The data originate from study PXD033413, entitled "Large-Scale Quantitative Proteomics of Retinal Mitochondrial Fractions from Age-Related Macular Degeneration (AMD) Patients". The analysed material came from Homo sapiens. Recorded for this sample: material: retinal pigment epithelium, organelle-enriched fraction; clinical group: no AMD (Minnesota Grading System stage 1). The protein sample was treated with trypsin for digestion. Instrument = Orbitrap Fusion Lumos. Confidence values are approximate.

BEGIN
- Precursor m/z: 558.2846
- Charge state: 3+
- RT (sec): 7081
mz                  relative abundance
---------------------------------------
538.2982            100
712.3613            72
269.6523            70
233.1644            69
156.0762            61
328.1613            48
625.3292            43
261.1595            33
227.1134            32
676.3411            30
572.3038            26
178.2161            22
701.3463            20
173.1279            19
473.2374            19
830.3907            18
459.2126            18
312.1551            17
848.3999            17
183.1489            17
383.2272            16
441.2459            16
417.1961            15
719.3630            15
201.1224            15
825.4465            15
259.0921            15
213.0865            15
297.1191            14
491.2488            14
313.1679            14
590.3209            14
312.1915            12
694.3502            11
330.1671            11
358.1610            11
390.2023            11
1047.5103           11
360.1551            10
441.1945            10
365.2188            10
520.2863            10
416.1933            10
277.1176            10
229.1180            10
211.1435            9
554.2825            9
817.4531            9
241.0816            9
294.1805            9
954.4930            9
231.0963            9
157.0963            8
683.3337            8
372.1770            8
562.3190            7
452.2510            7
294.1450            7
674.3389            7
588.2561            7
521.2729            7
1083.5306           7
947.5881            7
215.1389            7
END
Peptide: LFETVEELSSPLTAH
Estimated probability: 0.99
Modified residues: none
Precursor error: -2.1 ppm
Intensity explained: 82%
Organism: Homo sapiens
Measured neutral mass: 1671.832 Da
Peptide ends: one end was not made by the enzyme
Order not fixed by the main ion series: L1-F2
Peaks accounted for:
156.08,y1
173.13,internal TV-CO
183.15,internal PL-CO
201.12,internal TV
211.14,internal PL
213.09,internal ET-H2O
215.14,internal LT
227.11,y2
229.12,internal VE
231.10,internal ET
233.16,a2
241.08,internal EE-H2O
259.09,internal EE
261.16,b2
269.65,y5 2+
277.12,internal FE
294.18,internal PLT-H2O
312.16,internal ETV-H2O
312.19,internal PLT
313.17,y6 2+
328.16,y3
330.17,internal ETV
358.16,internal VEE
372.18,internal EEL
383.23,internal PLTA
390.20,b3
417.20,internal ELSS
441.25,y4
473.24,b4-H2O
491.25,b4
520.29,y5-H2O
538.30,y5
562.32,a5
572.30,b5-H2O
590.32,b5
625.33,y6
694.35,y7-H2O
701.35,b6-H2O
712.36,y7
719.36,b6
825.45,y8
830.39,b7-H2O
848.40,b7
954.49,y9
1083.53,y10